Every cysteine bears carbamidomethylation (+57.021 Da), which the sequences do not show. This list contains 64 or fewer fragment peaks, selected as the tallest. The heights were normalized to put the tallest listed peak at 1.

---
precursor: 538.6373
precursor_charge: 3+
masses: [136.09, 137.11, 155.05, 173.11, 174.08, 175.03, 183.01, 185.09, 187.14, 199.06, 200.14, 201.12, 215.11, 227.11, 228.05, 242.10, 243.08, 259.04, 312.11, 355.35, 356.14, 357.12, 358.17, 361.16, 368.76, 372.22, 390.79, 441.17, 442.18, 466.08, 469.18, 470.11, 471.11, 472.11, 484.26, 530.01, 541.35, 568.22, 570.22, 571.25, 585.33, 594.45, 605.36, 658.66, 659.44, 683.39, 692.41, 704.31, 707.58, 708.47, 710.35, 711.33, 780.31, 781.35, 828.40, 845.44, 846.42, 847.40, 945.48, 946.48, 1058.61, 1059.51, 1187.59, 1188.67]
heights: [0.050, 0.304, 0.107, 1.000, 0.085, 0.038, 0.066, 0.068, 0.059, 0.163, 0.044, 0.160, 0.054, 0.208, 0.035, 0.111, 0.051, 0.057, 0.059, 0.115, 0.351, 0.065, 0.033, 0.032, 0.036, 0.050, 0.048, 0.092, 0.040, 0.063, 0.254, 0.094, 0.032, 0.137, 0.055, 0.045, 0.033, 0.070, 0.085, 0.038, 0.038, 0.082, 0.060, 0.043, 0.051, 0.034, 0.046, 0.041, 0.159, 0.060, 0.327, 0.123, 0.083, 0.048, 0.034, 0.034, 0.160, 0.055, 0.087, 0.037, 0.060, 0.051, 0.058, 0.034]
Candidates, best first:
#1 TVPEELVK[+8.0142]PEELSK[+8.0142] | 99%
Formula: C59[13C]12H120N12[15N]4O25; Precursor error: +0.4 ppm; Explained intensity: 59%; Measured neutral mass: 1612.890 Da
Assigned peaks: 137.11 is y1-H2O | 155.05 is y1 | 173.11 is a2 | 183.01 is b2-H2O | 201.12 is b2 | 242.10 is y2 | 356.14 is y6^2 | 472.11 is y12^3 | 484.26 is y4 | 530.01 is y9^2 | 585.33 is y10-H2O^2 | 594.45 is y10^2 | 692.41 is y6-H2O | 707.58 is y12^2 | 710.35 is y6 | 711.33 is y6 M+1 | 828.40 is y7-H2O | 846.42 is y7 | 847.40 is y7 M+1 | 945.48 is y8 | 946.48 is y8 M+1 | 1058.61 is y9 | 1059.51 is y9 M+1 | 1187.59 is y10 | 1188.67 is y10 M+1

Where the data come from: Sample from Homo sapiens. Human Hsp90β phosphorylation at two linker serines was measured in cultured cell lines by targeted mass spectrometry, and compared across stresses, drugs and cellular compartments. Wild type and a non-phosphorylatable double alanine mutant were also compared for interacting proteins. Spectra were acquired on Orbitrap Fusion. Low-resolution MS/MS; allow 0.5 m/z on fragment masses.